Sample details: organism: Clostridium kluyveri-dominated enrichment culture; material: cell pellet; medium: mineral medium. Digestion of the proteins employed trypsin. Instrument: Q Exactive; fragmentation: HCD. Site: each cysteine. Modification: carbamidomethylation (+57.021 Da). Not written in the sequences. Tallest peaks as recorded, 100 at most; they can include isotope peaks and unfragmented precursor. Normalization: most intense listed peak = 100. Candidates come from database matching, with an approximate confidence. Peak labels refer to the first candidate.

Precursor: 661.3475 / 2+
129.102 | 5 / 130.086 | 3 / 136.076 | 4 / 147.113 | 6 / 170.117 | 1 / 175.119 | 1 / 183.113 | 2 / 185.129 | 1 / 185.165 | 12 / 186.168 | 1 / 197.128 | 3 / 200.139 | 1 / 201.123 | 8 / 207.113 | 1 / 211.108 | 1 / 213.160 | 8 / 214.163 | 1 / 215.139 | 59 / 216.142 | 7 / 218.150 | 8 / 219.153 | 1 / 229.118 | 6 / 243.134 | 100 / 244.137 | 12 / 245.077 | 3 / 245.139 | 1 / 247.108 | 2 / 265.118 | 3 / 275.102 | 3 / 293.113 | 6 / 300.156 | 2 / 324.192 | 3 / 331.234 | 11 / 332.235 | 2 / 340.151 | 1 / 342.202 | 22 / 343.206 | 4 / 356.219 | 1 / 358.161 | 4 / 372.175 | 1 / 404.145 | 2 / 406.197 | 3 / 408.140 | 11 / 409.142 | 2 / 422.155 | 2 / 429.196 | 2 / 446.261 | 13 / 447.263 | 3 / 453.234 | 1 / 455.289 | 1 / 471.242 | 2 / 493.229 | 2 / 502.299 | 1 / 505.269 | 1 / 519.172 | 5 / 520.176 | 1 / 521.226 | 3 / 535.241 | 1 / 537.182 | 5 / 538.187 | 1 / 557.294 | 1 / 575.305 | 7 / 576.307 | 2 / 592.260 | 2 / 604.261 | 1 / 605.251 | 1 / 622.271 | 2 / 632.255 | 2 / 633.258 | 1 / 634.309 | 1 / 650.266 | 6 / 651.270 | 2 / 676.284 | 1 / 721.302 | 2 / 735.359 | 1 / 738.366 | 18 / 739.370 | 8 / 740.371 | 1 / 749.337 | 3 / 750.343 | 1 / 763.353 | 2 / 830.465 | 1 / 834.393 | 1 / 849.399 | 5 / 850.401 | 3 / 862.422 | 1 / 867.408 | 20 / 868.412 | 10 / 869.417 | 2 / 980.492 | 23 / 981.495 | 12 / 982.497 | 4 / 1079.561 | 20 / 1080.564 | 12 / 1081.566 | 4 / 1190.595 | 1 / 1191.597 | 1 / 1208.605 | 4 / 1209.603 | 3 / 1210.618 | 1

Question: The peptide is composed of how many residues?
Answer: Peptide length = 11 residues.

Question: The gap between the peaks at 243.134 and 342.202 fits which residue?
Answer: The distance between the peaks is 99.068, which fits the residue mass of valine (V), 99.068.

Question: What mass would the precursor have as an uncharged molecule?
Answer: With 1.00728 as the proton mass, (m/z − 1.00728) × 2 = 1320.680 Da.

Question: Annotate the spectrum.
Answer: y1 = 147.113 | y2 = 218.150 | y3 = 331.234 | y4 = 446.261 | y5 = 575.305 | y6 = 738.366 | y7 = 867.408 | y8 = 980.492 | y9 = 1079.561 | y10 = 1208.605 | b2 = 243.134 | b3 = 342.202 | b4 = 455.289 | y1-H2O = 129.102 | y1-NH3 = 130.086 | y2-H2O = 200.139 | y2-NH3 = 201.123 | y5-H2O = 557.294 | y7-H2O = 849.399 | y10-H2O = 1190.595 | b3-H2O = 324.192 | a2 = 215.139 | int. LA = 185.129 | int. VL-CO = 185.165 | int. EV-H2O = 211.108 | int. VL = 213.160 | int. EV = 229.118 | int. ED = 245.077 | int. EY-CO = 265.118 | int. EY-H2O = 275.102 | int. EY = 293.113 | int. DLA = 300.156 | int. EDL-H2O = 340.151 | int. EDL = 358.161 | int. EYE-H2O = 404.145 | int. LEY = 406.197 | int. YED = 408.140 | int. EYE = 422.155 | int. EDLA = 429.196 | int. EVLE = 471.242 | int. VLEY = 505.269 | int. YEDL = 521.226 | int. LEYE = 535.241 | int. EYED = 537.182 | Imm-Y = 136.076 | int. VL-CO 13C = 186.168 | int. VL 13C = 214.163 | a2 13C = 216.142 | y2 13C = 219.153 | b2 13C = 244.137 | b2 13C2 = 245.139 | y3 13C = 332.235 | b3 13C = 343.206 | int. YED 13C = 409.142 | y4 13C = 447.263 | int. EYED 13C = 538.187 | y5 13C = 576.307 | y6 13C = 739.370 | y6 13C2 = 740.371 | y7-H2O 13C = 850.401 | y7 13C = 868.412 | y7 13C2 = 869.417 | y8 13C = 981.495 | y8 13C2 = 982.497 | y9 13C = 1080.564 | y9 13C2 = 1081.566 | y10-H2O 13C = 1191.597 | y10 13C = 1209.603

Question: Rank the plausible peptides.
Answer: IEVLEYEDLAK
Assignment confidence: very strong, 99%
Other contenders: n/a

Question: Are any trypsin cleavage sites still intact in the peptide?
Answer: No missed sites.

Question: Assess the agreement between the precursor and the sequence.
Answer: Theoretical m/z 661.3479; mass error -0.6 ppm.

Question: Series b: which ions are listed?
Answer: b2, b3 and b4.

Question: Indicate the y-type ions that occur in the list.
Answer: y1, y2, y3, y4, y5, y6, y7, y8, y9 and y10.